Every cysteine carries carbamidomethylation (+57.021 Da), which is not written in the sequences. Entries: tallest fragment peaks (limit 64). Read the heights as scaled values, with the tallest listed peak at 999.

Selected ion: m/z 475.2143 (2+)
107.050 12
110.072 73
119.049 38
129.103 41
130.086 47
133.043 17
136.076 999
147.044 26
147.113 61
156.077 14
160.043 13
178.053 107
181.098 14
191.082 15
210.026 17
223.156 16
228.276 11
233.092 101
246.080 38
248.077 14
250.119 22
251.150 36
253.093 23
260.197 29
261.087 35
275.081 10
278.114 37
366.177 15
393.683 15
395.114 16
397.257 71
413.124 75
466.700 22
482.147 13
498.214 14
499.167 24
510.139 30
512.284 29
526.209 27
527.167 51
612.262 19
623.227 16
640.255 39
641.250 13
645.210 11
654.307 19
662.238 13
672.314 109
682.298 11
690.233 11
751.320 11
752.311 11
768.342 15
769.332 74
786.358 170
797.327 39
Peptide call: YNCDHLK [99%]
Chemical formula: C40H60N12O13S; Calculated mass: 948.4124 Da; Error: +1.8 ppm; Share of listed intensity explained: 76%; Backbone bonds with an ion: 6 of 6; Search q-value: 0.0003; Measured neutral mass: 948.414 Da; Stretches of unproven order: none
Ions assigned:
147.11 → y1
260.20 → y2
397.26 → y3
512.28 → y4
672.31 → y5
786.36 → y6
393.68 → y6^2
278.11 → b2
690.23 → b5
129.10 → y1-H2O
130.09 → y1-NH3
654.31 → y5-H2O
768.34 → y6-H2O
769.33 → y6-NH3
261.09 → b2-NH3
250.12 → a2
662.24 → a5
466.70 → prec-NH3^2
223.16 → internal-HL-CO
251.15 → internal-HL
253.09 → internal-DH
275.08 → internal-NC
366.18 → internal-DHL
413.12 → internal-CDH
526.21 → internal-CDHL
527.17 → internal-NCDH
110.07 → imm H
133.04 → imm C(cam)
136.08 → imm Y

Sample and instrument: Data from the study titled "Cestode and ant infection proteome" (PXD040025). The sample was taken from Temnothorax nylanderi. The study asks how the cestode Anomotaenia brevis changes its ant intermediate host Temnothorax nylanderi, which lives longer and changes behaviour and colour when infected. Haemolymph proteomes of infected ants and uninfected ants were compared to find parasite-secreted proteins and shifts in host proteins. The protein sample was treated with trypsin for digestion. Fragmentation: HCD; instrument: Q Exactive HF.